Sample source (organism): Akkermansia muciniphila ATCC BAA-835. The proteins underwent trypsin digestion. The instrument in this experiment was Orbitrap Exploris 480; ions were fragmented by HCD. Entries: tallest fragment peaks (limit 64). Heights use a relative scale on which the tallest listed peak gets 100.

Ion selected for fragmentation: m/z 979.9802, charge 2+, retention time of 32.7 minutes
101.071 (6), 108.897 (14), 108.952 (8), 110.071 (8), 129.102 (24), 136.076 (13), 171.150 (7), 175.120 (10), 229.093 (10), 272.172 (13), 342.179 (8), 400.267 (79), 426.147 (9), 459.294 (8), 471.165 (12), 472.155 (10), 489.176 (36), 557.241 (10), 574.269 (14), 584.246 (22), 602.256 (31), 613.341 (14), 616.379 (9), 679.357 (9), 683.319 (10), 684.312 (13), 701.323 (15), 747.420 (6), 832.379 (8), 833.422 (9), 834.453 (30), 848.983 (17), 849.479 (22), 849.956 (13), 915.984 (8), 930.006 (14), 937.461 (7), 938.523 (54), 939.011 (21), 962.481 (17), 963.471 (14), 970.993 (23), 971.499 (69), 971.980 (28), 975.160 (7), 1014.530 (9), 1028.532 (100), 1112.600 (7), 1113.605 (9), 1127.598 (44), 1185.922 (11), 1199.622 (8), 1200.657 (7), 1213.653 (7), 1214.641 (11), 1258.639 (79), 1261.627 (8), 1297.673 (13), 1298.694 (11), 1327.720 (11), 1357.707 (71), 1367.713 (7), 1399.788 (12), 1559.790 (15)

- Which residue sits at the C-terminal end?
  R, that is, arginine.

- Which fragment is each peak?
  110.071 is imm(H); 175.120 is y1+; 229.093 is internal-NN; 342.179 is internal-NNI; 471.165 is b4-H2O+; 472.155 is b4-NH3+; 489.176 is b4+; 574.269 is a5+; 584.246 is b5-H2O+; 602.256 is b5+; 616.379 is y6+; 679.357 is y13++; 683.319 is b6-H2O+; 701.323 is b6+; 747.420 is y7+; 832.379 is b7+; 834.453 is y8+; 971.499 is y9+; 1028.532 is y10+; 1127.598 is y11+; 1258.639 is y12+; 1357.707 is y13+

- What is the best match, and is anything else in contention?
  * EMNNIVMVGHSMGGLITR, 90%

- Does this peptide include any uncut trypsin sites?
  No.

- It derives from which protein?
  Alpha/beta hydrolase (Amuc_0194, B2UM89), residues 320 to 337.

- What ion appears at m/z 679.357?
  Identity of m/z 679.357: y13++ - the last 13 residues (VMVGHSMGGLITR), charge 2+.